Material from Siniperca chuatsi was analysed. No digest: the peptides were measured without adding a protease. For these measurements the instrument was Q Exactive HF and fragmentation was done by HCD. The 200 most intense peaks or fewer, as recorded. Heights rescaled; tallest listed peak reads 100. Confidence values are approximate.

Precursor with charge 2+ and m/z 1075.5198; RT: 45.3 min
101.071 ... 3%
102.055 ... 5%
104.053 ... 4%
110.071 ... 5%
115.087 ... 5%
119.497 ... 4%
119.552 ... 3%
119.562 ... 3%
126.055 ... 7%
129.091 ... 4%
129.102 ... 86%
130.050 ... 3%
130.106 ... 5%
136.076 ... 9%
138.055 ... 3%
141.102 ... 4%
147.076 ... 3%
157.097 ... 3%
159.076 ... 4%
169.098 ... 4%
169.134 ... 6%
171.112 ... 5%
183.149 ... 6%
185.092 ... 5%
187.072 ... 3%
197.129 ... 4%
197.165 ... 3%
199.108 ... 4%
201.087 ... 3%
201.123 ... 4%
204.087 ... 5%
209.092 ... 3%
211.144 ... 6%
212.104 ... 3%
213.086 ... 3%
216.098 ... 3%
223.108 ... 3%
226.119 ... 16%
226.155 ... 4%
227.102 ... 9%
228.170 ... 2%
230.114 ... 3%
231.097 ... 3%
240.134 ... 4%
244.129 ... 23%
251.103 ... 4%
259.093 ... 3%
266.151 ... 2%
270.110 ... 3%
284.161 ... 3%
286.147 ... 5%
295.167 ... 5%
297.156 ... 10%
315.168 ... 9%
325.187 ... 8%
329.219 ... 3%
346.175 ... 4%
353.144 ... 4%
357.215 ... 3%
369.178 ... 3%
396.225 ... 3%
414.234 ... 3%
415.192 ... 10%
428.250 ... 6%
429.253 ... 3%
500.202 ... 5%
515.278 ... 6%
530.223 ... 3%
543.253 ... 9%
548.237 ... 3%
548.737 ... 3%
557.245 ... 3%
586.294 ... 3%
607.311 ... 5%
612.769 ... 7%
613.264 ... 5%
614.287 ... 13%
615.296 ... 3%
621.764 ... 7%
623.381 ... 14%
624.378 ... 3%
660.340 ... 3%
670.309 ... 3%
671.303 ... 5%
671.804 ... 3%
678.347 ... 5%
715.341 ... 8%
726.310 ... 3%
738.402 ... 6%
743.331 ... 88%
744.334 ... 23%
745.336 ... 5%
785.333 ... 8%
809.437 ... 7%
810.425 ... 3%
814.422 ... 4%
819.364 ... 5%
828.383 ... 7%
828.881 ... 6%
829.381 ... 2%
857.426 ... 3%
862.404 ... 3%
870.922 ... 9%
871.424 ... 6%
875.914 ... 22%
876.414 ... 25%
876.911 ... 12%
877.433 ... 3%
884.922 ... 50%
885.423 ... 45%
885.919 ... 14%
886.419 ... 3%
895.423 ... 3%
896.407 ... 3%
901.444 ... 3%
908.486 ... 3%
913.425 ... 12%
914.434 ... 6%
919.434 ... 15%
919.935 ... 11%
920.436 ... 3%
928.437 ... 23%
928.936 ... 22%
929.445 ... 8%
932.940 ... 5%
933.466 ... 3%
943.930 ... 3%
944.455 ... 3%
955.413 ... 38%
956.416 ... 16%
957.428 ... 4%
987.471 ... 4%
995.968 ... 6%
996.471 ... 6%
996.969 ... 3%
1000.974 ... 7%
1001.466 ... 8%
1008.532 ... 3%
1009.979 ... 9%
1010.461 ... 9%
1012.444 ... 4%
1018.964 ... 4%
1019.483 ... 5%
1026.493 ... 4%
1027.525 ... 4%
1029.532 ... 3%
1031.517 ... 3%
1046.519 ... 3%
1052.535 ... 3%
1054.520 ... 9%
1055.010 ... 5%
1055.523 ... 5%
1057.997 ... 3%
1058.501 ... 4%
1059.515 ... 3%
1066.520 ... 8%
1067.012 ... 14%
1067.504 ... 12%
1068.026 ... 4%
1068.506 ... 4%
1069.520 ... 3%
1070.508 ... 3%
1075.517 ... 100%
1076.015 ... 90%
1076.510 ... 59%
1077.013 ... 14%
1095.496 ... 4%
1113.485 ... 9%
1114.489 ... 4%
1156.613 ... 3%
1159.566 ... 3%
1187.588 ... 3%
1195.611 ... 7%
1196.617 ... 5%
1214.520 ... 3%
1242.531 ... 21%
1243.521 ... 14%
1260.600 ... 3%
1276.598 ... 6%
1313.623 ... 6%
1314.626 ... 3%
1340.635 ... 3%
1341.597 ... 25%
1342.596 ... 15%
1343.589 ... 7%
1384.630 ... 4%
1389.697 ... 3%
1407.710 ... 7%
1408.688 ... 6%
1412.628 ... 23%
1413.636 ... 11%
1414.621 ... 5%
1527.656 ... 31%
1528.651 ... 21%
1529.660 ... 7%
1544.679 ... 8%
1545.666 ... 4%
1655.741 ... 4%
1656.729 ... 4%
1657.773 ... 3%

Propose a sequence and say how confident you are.
REEQAEPDGTEVADKISYL (0.99)

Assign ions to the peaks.
101.071 [immonium Q]; 102.055 [immonium E]; 136.076 [immonium Y]; 159.076 [int. GT]; 171.112 [int. VA]; 185.092 [int. PD-CO]; 187.072 [int. AD]; 199.108 [int. EP-CO]; 201.087 [int. AE]; 201.123 [int. IS]; 209.092 [int. EP-H2O]; 213.086 [int. PD]; 223.108 [int. SY-CO]; 227.102 [int. EP]; 231.097 [int. TE]; 244.129 [int. DK]; 251.103 [int. SY]; 259.093 [int. EE]; 270.110 [int. PDG]; 286.147 [b2]; 295.167 [y2]; 315.168 [int. ADK]; 329.219 [int. KIS]; 357.215 [int. DKI]; 414.234 [int. VADK]; 415.192 [b3]; 428.250 [int. ADKI]; 429.253 [int. ADKI 13C]; 500.202 [int. PDGTE]; 543.253 [b4]; 548.237 [b10-H2O++]; 548.737 [b10-NH3++]; 557.245 [b10++]; 586.294 [a5]; 612.769 [b11-H2O++]; 614.287 [b5]; 615.296 [b5 13C]; 621.764 [b11++]; 623.381 [y5]; 624.378 [y5 13C]; 671.303 [b12++]; 671.804 [b12++ 13C]; 715.341 [a6]; 726.310 [b6-NH3]; 738.402 [y6]; 743.331 [b6]; 744.334 [b6 13C]; 745.336 [b6 13C2]; 809.437 [y7]; 819.364 [b15-H2O++]; 828.383 [b15++]; 828.881 [b15++ 13C]; 829.381 [b15++ 13C2]; 875.914 [b16-H2O++]; 876.414 [b16-H2O++ 13C]; 876.911 [b16-H2O++ 13C2]; 884.922 [b16++]; 885.423 [b16++ 13C]; 885.919 [b16++ 13C2]; 886.419 [b16++ 13C3]; 919.434 [b17-H2O++]; 919.935 [b17-H2O++ 13C]; 920.436 [b17-H2O++ 13C2]; 928.437 [b17++]; 928.936 [b17++ 13C]; 929.445 [b17++ 13C2]; 932.940 [y17++]; 955.413 [b8]; 956.416 [b8 13C]; 1000.974 [b18-H2O++]; 1009.979 [b18++]; 1012.444 [b9]; 1066.520 [precursor-H2O++]; 1067.012 [precursor-NH3++]; 1075.517 [precursor++]; 1076.015 [precursor++ 13C]; 1076.510 [precursor++ 13C2]; 1077.013 [precursor++ 13C3]; 1113.485 [b10]; 1114.489 [b10 13C]; 1195.611 [y11]; 1196.617 [y11 13C]; 1242.531 [b11]; 1341.597 [b12]; 1342.596 [b12 13C]; 1343.589 [b12 13C2]; 1384.630 [a13]; 1389.697 [y13-H2O]; 1407.710 [y13]; 1412.628 [b13]; 1413.636 [b13 13C]; 1527.656 [b14]; 1528.651 [b14 13C]; 1529.660 [b14 13C2]; 1655.741 [b15]

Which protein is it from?
Fast skeletal muscle myosin heavy chain isoform 2 (G0YU49), residues 371 to 389; the same sequence is also encoded elsewhere (other genes: 5).

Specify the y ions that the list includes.
y2, y5, y6, y7, y11, y13 and y17.